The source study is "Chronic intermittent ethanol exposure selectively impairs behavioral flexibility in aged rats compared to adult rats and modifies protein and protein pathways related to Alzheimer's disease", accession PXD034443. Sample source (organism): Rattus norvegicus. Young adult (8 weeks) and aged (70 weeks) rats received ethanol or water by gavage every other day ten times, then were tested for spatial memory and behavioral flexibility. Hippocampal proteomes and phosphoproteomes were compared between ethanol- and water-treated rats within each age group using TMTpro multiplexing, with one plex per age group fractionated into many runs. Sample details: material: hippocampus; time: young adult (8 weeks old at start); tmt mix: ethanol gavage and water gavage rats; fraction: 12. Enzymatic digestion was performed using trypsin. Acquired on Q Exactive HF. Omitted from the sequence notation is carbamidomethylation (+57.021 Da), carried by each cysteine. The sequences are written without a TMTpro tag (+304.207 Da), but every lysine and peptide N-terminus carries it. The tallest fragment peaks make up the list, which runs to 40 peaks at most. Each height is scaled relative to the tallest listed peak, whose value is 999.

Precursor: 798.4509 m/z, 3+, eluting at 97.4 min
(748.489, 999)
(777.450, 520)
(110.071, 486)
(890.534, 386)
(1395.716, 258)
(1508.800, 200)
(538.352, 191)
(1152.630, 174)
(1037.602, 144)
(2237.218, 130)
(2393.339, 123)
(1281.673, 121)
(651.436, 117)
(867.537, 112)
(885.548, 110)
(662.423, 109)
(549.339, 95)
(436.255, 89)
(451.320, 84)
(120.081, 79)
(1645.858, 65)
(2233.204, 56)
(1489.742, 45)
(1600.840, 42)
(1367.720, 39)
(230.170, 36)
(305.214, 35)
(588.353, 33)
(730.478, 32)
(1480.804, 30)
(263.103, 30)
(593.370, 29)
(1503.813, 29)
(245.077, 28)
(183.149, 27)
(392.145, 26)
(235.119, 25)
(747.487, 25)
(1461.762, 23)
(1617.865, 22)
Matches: {"MLLDIFDENLHPLSK": "99%"}
Mods: only the fixed ones
Chemical formula: C97[13C]14H179N21[15N]4O30S
Calculated mass: 2392.3321 Da
Explained intensity: 91%
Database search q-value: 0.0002
Measured neutral mass: 2392.331 Da
Residues the ladder does not order: none
Identified fragments:
110.07: imm(H)
120.08: imm(F)
235.12: internal-HP
245.08: internal-DE
263.10: internal-FD
305.21: tag ion
392.15: internal-FDE
436.26: b1
451.32: y1
538.35: y2
549.34: b2
651.44: y3
662.42: b3
730.48: y4-H2O
748.49: y4
777.45: b4
867.54: y5-H2O
885.55: y5
890.53: b5
1037.60: b6
1152.63: b7
1281.67: b8
1367.72: a9
1395.72: b9
1480.80: a10
1503.81: y10
1508.80: b10
1617.87: a11
1645.86: b11
2393.34: prec